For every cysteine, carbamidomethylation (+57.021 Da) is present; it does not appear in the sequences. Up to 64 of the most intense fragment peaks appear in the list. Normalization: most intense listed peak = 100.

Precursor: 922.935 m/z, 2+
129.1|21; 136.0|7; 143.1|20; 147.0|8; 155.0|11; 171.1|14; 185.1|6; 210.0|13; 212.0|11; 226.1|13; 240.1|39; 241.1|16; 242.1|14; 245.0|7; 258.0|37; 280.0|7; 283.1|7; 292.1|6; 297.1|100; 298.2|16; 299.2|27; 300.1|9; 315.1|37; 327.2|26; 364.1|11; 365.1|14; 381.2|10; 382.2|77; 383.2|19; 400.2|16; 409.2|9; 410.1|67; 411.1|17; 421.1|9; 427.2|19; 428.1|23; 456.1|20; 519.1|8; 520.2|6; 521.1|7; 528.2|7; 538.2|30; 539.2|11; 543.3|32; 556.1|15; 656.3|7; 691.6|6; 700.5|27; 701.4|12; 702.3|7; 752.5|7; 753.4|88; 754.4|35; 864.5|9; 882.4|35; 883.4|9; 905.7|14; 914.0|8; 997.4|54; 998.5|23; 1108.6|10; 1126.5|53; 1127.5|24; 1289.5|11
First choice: EQGLQYEDEPLSETAK[Label:13C(6)15N(2)] - 99%
Formula: C72[13C]6H121N17[15N]2O32
Monoisotopic mass: 1843.8567 Da
Bonds covered: 14 of 15
Source protein: Protein CBP3, mitochondrial (CBP3, P21560)
Protein positions: 126-141
Taxon: Saccharomyces cerevisiae
Measured neutral mass: 1843.855 Da
Fragment annotation: 136.0 = Y immonium | 155.0 = y1 | 226.1 = y2 | 240.1 = b2-H2O | 258.0 = b2 | 297.1 = b3-H2O | 315.1 = b3 | 327.2 = y3 | 400.2 = a4 | 410.1 = b4-H2O | 428.1 = b4 | 456.1 = y4 | 528.2 = a5 | 538.2 = b5-H2O | 543.3 = y5 | 556.1 = b5 | 656.3 = y6 | 753.4 = y7 | 754.4 = y7 isotope | 864.5 = y8-H2O | 882.4 = y8 | 883.4 = y8 isotope | 914.0 = prec-H2O^2+ | 997.4 = y9 | 998.5 = y9 isotope | 1108.6 = y10-H2O | 1126.5 = y10 | 1127.5 = y10 isotope | 1289.5 = y11

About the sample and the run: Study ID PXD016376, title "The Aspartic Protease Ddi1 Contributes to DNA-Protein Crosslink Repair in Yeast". Source organism: Saccharomyces cerevisiae. Recorded for this sample: material: chromatin fraction. Enzymatic digestion was performed using trypsin. Run on Orbitrap Fusion, fragmented with HCD. Fragment m/z values are accurate only to about 0.5.